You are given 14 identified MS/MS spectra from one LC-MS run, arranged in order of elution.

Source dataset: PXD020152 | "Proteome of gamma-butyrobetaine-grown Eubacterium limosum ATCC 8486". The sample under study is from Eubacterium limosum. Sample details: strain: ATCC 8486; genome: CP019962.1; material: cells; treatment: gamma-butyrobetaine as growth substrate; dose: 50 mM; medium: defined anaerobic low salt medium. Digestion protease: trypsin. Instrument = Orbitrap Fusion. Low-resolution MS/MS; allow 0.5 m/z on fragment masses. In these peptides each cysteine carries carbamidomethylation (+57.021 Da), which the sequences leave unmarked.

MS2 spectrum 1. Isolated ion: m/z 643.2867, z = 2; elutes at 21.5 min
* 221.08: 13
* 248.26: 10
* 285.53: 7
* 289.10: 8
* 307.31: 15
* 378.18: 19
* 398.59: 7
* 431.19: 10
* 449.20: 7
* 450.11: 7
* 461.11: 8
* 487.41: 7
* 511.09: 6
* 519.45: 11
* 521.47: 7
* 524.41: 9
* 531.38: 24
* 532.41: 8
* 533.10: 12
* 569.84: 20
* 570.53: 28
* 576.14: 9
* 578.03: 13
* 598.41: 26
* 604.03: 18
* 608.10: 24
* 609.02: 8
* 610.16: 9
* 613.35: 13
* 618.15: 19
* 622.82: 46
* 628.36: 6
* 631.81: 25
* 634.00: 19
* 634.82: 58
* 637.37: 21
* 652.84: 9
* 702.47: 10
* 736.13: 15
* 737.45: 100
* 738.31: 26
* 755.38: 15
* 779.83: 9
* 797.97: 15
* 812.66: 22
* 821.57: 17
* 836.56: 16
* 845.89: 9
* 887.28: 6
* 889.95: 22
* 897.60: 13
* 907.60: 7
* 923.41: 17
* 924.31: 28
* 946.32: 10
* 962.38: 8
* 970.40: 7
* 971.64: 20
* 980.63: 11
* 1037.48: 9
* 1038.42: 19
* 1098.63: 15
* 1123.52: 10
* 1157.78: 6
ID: FTNSVCQAACK, 0.99
PTMs: only the fixed ones | Matched intensity: 28%
Matched peaks: y2 (307.31); y3 (378.18); y4 (449.20); y6 (737.45); y7 (836.56); y8 (923.41); y9 (1037.48); y9^2 (519.45); y10^2 (569.84); b4 (450.11); b5-H2O (531.38); a2 (221.08); a5 (521.47); y6 iso1 (738.31)

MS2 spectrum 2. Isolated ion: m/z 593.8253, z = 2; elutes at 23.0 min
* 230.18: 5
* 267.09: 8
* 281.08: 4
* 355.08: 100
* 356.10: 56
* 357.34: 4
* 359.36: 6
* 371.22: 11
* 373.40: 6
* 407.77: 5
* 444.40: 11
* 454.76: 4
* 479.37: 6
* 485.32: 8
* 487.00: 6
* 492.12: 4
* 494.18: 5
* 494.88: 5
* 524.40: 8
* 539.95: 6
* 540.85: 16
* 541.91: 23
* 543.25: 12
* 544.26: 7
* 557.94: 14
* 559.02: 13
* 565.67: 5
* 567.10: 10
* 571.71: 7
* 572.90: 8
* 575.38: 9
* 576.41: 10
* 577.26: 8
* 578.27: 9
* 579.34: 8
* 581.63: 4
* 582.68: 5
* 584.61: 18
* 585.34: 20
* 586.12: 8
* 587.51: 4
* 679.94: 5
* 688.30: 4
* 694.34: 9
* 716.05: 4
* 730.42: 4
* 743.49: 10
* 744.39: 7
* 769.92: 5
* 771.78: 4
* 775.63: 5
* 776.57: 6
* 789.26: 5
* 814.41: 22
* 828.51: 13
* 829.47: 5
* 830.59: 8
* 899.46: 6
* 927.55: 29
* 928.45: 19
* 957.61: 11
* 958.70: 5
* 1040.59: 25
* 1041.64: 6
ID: RAEGEAEAILK, 0.99
PTMs: none | Matched intensity: 21%
Matched peaks: y3 (373.40); y4 (444.40); y8 (830.59); b5 (543.25); b7 (743.49); b8 (814.41); b9 (927.55); b10 (1040.59); b9 iso1 (928.45); b10 iso1 (1041.64)

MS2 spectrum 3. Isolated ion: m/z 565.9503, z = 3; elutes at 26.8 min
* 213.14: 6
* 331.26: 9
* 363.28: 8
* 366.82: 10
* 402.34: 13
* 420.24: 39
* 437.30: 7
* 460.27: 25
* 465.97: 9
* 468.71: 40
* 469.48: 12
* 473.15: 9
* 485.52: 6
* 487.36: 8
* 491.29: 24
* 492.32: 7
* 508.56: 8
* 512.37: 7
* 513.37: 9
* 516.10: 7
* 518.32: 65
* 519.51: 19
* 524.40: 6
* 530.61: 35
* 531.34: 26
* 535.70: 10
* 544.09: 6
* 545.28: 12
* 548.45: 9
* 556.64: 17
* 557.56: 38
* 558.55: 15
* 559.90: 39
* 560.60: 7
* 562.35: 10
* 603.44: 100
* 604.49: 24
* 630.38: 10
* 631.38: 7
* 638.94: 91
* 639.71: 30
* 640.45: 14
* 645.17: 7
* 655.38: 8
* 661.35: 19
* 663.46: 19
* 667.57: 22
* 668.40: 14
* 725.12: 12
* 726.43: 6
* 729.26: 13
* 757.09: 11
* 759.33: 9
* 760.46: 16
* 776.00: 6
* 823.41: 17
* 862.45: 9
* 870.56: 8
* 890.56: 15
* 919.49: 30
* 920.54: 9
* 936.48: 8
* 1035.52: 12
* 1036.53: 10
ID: RYDECVLVVAAGDTK, 0.99
PTMs: only the fixed ones | Matched intensity: 49%
Matched peaks: y3 (363.28); y4 (420.24); y5 (491.29); y6 (562.35); y7 (661.35); y7^2 (331.26); y8 (760.46); y9^2 (437.30); b6 (823.41); b7 (936.48); b7^2 (468.71); b8 (1035.52); b8^2 (518.32); b10^2 (603.44); b11^2 (638.94); b12^2 (667.57); b13^2 (725.12); y6-NH3 (545.28); precursor-H2O^3 (559.90); y5 iso1 (492.32)

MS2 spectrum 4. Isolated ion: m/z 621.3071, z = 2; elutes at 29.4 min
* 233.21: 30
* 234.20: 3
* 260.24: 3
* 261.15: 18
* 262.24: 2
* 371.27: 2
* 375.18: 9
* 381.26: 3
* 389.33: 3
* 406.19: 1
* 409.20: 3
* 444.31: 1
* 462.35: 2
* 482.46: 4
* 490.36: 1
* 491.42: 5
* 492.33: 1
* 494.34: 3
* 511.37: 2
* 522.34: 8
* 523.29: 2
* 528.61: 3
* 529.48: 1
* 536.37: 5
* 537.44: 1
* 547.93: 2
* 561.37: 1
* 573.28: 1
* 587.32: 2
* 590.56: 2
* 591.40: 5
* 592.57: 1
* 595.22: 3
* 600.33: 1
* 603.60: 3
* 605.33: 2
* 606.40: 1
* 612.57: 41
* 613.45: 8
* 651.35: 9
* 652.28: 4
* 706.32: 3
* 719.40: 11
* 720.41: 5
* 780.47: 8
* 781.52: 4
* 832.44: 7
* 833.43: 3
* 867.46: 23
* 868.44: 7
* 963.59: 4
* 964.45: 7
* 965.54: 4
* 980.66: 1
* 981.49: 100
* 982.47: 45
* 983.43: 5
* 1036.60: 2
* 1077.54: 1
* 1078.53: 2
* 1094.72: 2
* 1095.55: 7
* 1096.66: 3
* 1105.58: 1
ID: FINSEDFEIK, 0.99
PTMs: none | Matched intensity: 64%
Matched peaks: y2 (260.24); y3 (389.33); y4 (536.37); y5 (651.35); y6 (780.47); y7 (867.46); y8 (981.49); y8^2 (491.42); b2 (261.15); b3 (375.18); b4 (462.35); b5 (591.40); b6 (706.32); b9 (1095.55); b9-NH3 (1078.53); a2 (233.21); precursor-H2O^2 (612.57); y4 iso1 (537.44); b5 iso1 (592.57); y5 iso1 (652.28); y6 iso1 (781.52); y7 iso1 (868.44); b9 iso1 (1096.66)

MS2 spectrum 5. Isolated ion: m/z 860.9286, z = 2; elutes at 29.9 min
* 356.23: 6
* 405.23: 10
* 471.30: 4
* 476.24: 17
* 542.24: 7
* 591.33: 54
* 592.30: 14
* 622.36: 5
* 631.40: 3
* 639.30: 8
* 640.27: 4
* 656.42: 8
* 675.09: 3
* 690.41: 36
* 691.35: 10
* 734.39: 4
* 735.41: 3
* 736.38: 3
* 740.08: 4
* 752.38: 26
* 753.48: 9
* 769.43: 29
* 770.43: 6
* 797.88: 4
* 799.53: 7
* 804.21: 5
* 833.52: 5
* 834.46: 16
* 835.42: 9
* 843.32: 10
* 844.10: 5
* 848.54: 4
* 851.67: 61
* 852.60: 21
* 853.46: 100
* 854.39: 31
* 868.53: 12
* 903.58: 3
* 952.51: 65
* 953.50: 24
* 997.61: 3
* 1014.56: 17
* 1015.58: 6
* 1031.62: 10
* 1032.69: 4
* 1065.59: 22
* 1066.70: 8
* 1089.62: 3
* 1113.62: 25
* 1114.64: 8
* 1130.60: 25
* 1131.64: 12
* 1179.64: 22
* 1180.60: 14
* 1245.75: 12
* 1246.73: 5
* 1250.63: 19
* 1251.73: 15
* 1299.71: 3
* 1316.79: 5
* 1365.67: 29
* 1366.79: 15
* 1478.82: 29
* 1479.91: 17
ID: NQLDANLVYVDATER, 0.99
PTMs: none | Matched intensity: 88%
Matched peaks: y3 (405.23); y4 (476.24); y5 (591.33); y6 (690.41); y7 (853.46); y8 (952.51); y9 (1065.59); y10 (1179.64); y11 (1250.63); y12 (1365.67); y13 (1478.82); y13^2 (740.08); b3 (356.23); b4 (471.30); b5 (542.24); b6 (656.42); b7 (769.43); b8 (868.53); b9 (1031.62); b10 (1130.60); b11 (1245.75); b12 (1316.79); b6-NH3 (639.30); b7-NH3 (752.38); b9-NH3 (1014.56); b10-NH3 (1113.62); b12-NH3 (1299.71); precursor-H2O^2 (851.67); y5 iso1 (592.30); b6-NH3 iso1 (640.27); y6 iso1 (691.35); b7-NH3 iso1 (753.48); b7 iso1 (770.43); y7 iso1 (854.39); y8 iso1 (953.50); b9-NH3 iso1 (1015.58); b9 iso1 (1032.69); y9 iso1 (1066.70); b10-NH3 iso1 (1114.64); b10 iso1 (1131.64); y10 iso1 (1180.60); b11 iso1 (1246.73); y11 iso1 (1251.73); y12 iso1 (1366.79); y13 iso1 (1479.91)

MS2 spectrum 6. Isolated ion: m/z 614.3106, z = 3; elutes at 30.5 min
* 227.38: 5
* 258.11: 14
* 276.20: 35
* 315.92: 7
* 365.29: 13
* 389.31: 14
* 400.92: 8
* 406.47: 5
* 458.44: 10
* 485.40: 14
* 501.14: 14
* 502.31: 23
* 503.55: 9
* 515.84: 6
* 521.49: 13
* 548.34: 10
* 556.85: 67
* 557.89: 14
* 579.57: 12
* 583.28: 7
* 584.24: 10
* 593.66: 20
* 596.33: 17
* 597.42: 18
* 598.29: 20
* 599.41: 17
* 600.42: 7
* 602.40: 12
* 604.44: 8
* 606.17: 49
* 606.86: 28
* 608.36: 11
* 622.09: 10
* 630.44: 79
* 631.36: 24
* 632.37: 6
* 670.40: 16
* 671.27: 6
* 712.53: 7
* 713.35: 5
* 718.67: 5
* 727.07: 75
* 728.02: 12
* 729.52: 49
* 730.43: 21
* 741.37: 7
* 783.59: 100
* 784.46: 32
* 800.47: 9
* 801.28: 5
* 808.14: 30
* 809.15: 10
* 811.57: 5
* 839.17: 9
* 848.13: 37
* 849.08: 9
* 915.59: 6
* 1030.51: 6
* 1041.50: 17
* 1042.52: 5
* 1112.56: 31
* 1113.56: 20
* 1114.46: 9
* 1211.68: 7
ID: LIEENPDDDAVQILEK, 0.99
PTMs: none | Matched intensity: 72%
Matched peaks: y2 (276.20); y3 (389.31); y4 (502.31); y5 (630.44); y5^2 (315.92); y6 (729.52); y6^2 (365.29); y7 (800.47); y7^2 (400.92); y8 (915.59); y8^2 (458.44); y9 (1030.51); y9^2 (515.84); y11^2 (622.09); y14^2 (808.14); b2 (227.38); b7 (811.57); b9 (1041.50); b9^2 (521.49); b10 (1112.56); b10^2 (556.85); b11 (1211.68); b11^2 (606.17); b13^2 (727.07); b14^2 (783.59); b15^2 (848.13); y2-H2O (258.11); y6-NH3 (712.53); b11-H2O^2 (597.42); b15-H2O^2 (839.17); b4 or y4-NH3 (485.40); precursor-H2O^3 (608.36); y5 iso1 (631.36); y6 iso1 (730.43); y7 iso1 (801.28); b9 iso1 (1042.52); b10 iso1 (1113.56)

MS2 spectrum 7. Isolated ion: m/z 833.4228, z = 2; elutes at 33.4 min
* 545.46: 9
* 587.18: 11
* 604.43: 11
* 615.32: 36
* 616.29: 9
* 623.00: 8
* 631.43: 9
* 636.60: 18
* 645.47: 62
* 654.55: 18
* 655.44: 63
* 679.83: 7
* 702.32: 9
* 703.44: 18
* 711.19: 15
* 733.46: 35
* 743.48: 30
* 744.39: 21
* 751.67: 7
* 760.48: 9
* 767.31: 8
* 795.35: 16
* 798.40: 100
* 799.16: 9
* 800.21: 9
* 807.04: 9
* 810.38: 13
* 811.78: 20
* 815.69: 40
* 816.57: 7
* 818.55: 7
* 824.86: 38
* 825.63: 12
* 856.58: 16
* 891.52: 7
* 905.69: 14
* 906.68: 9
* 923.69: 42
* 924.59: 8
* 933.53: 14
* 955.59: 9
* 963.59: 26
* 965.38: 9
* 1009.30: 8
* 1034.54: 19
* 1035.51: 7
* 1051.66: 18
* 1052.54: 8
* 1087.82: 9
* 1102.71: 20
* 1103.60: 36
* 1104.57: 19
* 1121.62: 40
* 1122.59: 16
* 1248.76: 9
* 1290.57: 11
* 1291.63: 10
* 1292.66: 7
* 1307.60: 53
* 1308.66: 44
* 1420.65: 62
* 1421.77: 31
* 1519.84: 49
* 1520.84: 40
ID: RFNWETEASWLVK, 0.99
PTMs: none | Matched intensity: 44%
Matched peaks: y4 (545.46); y6 (703.44); y8 (933.53); y10 (1248.76); b4 (604.43); b5 (733.46); b7 (963.59); b8 (1034.54); b9 (1121.62); b10 (1307.60); b10^2 (654.55); b11 (1420.65); b12 (1519.84); b12^2 (760.48); b9-H2O (1103.60); b10-NH3 (1290.57); precursor-H2O^2 (824.86); b8 iso1 (1035.51); b9 iso1 (1122.59); b10-NH3 iso1 (1291.63); b10 iso1 (1308.66); b11 iso1 (1421.77); b12 iso1 (1520.84)

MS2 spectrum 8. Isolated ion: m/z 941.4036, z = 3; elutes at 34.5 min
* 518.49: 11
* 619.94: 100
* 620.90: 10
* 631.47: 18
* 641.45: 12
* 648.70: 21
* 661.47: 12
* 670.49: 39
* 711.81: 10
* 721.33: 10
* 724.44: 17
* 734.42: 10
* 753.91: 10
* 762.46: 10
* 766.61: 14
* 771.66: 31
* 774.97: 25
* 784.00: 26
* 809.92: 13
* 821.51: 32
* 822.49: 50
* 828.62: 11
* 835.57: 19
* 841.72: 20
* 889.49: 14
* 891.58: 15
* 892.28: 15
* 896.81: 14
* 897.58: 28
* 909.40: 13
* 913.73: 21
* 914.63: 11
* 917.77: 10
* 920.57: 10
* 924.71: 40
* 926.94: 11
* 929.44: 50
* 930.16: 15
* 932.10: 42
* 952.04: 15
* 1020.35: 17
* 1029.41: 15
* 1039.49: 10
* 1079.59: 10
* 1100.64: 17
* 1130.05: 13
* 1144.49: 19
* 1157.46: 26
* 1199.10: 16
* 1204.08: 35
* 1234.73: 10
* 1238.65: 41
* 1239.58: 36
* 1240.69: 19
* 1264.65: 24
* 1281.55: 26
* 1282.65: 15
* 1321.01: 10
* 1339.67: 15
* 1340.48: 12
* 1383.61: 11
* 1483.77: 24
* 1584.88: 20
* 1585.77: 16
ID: DYSGSVEWDEITTTPEDMTFDQQK, 0.90
PTMs: none | Matched intensity: 44%
Matched peaks: y4 (518.49); y6 (766.61); y7 (897.58); y10 (1238.65); y10^2 (619.94); y11 (1339.67); y11^2 (670.49); y13^2 (771.66); y19^2 (1157.46); b8 (924.71); b9 (1039.49); b11 (1281.55); b13 (1483.77); b14 (1584.88); b15^2 (841.72); b18^2 (1029.41); b19^2 (1079.59); b14-H2O^2 (784.00); y10 iso1 (1239.58); b11 iso1 (1282.65); y11 iso1 (1340.48); b14 iso1 (1585.77)

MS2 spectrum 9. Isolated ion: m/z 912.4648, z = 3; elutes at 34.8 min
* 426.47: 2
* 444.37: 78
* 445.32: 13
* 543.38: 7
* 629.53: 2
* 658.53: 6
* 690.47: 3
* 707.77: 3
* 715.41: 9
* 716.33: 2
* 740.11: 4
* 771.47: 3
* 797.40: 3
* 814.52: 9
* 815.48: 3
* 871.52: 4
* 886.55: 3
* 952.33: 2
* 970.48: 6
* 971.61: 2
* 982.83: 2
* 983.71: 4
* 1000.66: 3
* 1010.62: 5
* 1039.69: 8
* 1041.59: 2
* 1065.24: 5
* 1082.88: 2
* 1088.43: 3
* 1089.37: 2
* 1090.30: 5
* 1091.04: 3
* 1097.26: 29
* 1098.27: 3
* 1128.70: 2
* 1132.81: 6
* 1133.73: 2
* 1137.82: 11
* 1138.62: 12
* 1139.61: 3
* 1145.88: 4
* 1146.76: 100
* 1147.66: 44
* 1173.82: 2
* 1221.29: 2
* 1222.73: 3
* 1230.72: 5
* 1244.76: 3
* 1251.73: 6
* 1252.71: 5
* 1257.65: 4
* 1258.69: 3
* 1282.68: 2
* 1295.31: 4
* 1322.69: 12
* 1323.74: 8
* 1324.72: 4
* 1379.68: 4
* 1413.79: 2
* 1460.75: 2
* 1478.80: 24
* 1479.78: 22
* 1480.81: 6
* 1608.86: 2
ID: YILYDGGVEQLAGVEQNDLDVPVTK, 0.99
PTMs: none | Matched intensity: 71%
Matched peaks: y4 (444.37); y5 (543.38); y6 (658.53); y7 (771.47); y8 (886.55); y9 (1000.66); y10 (1128.70); y11 (1257.65); y11^2 (629.53); y13 (1413.79); y22^2 (1173.82); b9 (1010.62); b10 (1138.62); b11 (1251.73); b12 (1322.69); b13 (1379.68); b13^2 (690.47); b14 (1478.80); b14^2 (740.11); b19^2 (1039.69); b20^2 (1097.26); b21^2 (1146.76); b23^2 (1244.76); b24^2 (1295.31); b21-H2O^2 (1137.82); y4 iso1 (445.32); b10 iso1 (1139.61); b11 iso1 (1252.71); y11 iso1 (1258.69); b12 iso1 (1323.74); b14 iso1 (1479.78)

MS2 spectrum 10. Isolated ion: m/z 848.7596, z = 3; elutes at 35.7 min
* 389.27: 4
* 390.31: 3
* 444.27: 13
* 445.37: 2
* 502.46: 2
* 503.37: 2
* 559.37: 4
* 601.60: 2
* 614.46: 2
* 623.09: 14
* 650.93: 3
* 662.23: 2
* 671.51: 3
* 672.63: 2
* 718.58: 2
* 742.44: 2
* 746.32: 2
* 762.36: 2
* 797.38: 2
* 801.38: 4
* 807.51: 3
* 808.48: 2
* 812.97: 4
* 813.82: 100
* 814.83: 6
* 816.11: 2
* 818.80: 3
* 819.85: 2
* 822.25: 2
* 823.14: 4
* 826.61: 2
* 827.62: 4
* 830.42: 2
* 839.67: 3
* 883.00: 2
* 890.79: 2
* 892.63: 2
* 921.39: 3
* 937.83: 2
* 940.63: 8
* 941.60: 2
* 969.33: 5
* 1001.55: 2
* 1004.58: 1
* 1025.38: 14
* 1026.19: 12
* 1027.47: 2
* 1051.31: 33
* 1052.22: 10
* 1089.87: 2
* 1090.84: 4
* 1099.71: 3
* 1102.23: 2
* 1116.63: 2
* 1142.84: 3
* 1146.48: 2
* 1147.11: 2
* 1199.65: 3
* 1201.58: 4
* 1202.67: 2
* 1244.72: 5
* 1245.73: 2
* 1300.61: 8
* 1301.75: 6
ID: YVTEGQFNYVVPYEIANIPEAK, 0.90
PTMs: none | Matched intensity: 30%
Matched peaks: y4 (444.27); y6 (671.51); y7 (742.44); y11 (1244.72); y11^2 (623.09); b10 (1201.58); b11 (1300.61); b11^2 (650.93); b18^2 (1051.31); b19^2 (1099.71); b21^2 (1199.65); b8-H2O (921.39); y4 iso1 (445.37); b10 iso1 (1202.67); y11 iso1 (1245.73); b11 iso1 (1301.75)

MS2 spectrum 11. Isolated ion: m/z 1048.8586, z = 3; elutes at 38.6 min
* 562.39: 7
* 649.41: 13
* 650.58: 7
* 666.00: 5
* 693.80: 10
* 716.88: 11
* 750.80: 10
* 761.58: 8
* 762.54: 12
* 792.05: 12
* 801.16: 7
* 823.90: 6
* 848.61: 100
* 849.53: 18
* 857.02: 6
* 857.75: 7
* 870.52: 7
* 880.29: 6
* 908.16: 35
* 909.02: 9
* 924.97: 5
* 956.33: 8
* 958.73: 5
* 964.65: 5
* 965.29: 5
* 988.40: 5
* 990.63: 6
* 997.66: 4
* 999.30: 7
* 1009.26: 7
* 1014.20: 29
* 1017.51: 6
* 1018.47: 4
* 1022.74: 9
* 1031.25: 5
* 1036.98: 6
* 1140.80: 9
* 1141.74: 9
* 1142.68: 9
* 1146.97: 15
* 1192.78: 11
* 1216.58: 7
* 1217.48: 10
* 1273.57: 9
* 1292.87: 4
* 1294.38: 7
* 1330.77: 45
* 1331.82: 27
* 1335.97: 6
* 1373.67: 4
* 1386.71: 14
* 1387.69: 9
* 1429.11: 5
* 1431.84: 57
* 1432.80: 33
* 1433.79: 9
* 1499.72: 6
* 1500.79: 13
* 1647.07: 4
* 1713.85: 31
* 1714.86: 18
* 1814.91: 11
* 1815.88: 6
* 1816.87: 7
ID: LGLDDENCDAIGILTITPSEAAIISADAGTK, 0.90
PTMs: only the fixed ones | Matched intensity: 61%
Matched peaks: y6 (562.39); y7 (649.41); y8 (762.54); y11 (1017.51); y14 (1330.77); y14^2 (666.00); y15 (1431.84); y18^2 (880.29); y20^2 (965.29); y27^2 (1373.67); b11 (1216.58); b12 (1273.57); b13 (1386.71); b15^2 (801.16); b16 (1713.85); b17 (1814.91); b17^2 (908.16); b15-H2O^2 (792.05); b16-H2O^2 (848.61); y7 iso1 (650.58); y11 iso1 (1018.47); y14 iso1 (1331.82); b13 iso1 (1387.69); y15 iso1 (1432.80); b16 iso1 (1714.86); b17 iso1 (1815.88)

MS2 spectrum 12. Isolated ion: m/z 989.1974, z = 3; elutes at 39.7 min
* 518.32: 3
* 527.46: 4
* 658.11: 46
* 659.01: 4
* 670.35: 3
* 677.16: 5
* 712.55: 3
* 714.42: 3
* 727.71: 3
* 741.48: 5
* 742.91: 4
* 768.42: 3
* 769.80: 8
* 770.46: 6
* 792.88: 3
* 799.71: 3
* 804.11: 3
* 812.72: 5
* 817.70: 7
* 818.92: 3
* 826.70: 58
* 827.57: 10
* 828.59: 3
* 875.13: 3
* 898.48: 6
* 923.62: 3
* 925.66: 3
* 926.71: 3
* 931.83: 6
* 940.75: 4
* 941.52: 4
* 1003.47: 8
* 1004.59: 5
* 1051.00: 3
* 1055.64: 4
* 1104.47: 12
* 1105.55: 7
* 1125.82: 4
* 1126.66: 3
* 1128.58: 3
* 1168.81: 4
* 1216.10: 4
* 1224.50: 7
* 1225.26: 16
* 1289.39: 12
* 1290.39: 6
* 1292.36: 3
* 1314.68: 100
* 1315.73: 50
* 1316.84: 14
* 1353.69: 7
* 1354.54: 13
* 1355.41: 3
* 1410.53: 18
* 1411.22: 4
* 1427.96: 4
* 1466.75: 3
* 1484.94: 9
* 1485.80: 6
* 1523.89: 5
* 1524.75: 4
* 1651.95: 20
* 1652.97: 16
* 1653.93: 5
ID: KLWVALAEAEQELGLPITDEQIEELK, 0.90
PTMs: none | Matched intensity: 66%
Matched peaks: y4 (518.32); y8 (1003.47); y9 (1104.47); y11 (1314.68); y11^2 (658.11); y12^2 (714.42); y13 (1484.94); y13^2 (742.91); b4 (527.46); b15 (1651.95); b15^2 (826.70); b16^2 (875.13); b23^2 (1289.39); y13-H2O (1466.75); y24-NH3^2 (1354.54); b25^2 or y25-H2O^2 (1410.53); y8 iso1 (1004.59); y9 iso1 (1105.55); y11 iso1 (1315.73); y13 iso1 (1485.80); b15 iso1 (1652.97)

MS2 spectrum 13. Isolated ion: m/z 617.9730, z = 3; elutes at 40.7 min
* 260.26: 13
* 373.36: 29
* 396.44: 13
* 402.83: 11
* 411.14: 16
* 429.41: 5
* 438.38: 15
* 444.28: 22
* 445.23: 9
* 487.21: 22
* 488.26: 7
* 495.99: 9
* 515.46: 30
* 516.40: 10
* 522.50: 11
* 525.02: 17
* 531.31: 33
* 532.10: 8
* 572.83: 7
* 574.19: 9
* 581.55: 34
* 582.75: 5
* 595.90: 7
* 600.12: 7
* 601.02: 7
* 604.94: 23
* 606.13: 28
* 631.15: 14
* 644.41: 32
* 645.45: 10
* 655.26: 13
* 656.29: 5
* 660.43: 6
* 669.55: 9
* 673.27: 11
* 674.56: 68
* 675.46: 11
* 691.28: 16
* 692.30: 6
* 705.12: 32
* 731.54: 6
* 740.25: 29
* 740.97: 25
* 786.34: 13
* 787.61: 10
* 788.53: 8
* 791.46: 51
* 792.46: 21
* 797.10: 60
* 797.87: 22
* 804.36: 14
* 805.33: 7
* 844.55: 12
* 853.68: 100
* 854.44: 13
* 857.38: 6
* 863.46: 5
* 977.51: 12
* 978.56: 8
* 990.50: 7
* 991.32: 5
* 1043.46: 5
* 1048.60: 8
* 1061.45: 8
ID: EEDMSVIADAFEAALIK, 0.99
PTMs: none | Matched intensity: 76%
Matched peaks: y2 (260.26); y3 (373.36); y4 (444.28); y5 (515.46); y6 (644.41); y7 (791.46); y7^2 (396.44); y9 (977.51); y10 (1048.60); y10^2 (525.02); y11^2 (581.55); y12^2 (631.15); y13^2 (674.56); b6 (691.28); b7 (804.36); b8^2 (438.38); b9 (990.50); b9^2 (495.99); b10 (1061.45); b10^2 (531.31); b11^2 (604.94); b12^2 (669.55); b13^2 (705.12); b15^2 (797.10); b16^2 (853.68); b5-H2O (574.19); b6-H2O (673.27); b7-H2O (786.34); b8-H2O (857.38); b8-H2O^2 (429.41); b10-H2O (1043.46); b11-H2O^2 (595.90); b12-H2O^2 (660.43); b14^2 or y14^2 (740.25); b16-H2O^2 or y8-H2O (844.55); y5 iso1 (516.40); y6 iso1 (645.45); b6 iso1 (692.30); y7 iso1 (792.46); b7 iso1 (805.33); y9 iso1 (978.56); b9 iso1 (991.32)

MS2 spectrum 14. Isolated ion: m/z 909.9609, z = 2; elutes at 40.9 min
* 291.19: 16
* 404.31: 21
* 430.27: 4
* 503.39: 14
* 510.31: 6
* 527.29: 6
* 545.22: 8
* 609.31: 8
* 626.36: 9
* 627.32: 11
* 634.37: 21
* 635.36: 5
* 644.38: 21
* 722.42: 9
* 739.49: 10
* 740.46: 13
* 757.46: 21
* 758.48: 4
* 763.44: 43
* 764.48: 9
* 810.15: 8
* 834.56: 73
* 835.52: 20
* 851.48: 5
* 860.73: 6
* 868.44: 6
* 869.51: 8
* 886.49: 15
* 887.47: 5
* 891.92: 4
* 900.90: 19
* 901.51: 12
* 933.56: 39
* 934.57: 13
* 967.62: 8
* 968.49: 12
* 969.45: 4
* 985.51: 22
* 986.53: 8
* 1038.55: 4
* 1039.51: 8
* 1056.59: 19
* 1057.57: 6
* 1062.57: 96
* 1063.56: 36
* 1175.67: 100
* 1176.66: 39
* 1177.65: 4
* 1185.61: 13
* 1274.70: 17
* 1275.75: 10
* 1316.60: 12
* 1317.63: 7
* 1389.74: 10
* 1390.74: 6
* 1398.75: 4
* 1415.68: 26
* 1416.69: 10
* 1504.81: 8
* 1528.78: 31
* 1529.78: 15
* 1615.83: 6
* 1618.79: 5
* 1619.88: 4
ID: VTNDDVIEVAEMVLSGK, 0.99
PTMs: none | Matched intensity: 96%
Matched peaks: y3 (291.19); y4 (404.31); y5 (503.39); y6 (634.37); y7 (763.44); y8 (834.56); y9 (933.56); y10 (1062.57); y11 (1175.67); y12 (1274.70); y13 (1389.74); y14 (1504.81); y15 (1618.79); y15^2 (810.15); y16^2 (860.73); b4 (430.27); b5 (545.22); b6 (644.38); b7 (757.46); b8 (886.49); b9 (985.51); b10 (1056.59); b11 (1185.61); b12 (1316.60); b13 (1415.68); b14 (1528.78); b15 (1615.83); y16-H2O^2 (851.48); b5-H2O (527.29); b6-H2O (626.36); b6-NH3 (627.32); b7-H2O (739.49); b7-NH3 (740.46); b8-H2O (868.44); b8-NH3 (869.51); b9-H2O (967.62); b9-NH3 (968.49); b10-H2O (1038.55); b10-NH3 (1039.51); b13-NH3 (1398.75); precursor-H2O^2 (900.90); y6 iso1 (635.36); b7 iso1 (758.48); y7 iso1 (764.48); y8 iso1 (835.52); b8 iso1 (887.47); y9 iso1 (934.57); b9-NH3 iso1 (969.45); b9 iso1 (986.53); b10 iso1 (1057.57); y10 iso1 (1063.56); y11 iso1 (1176.66); y12 iso1 (1275.75); b12 iso1 (1317.63); y13 iso1 (1390.74); b13 iso1 (1416.69); b14 iso1 (1529.78); y15 iso1 (1619.88)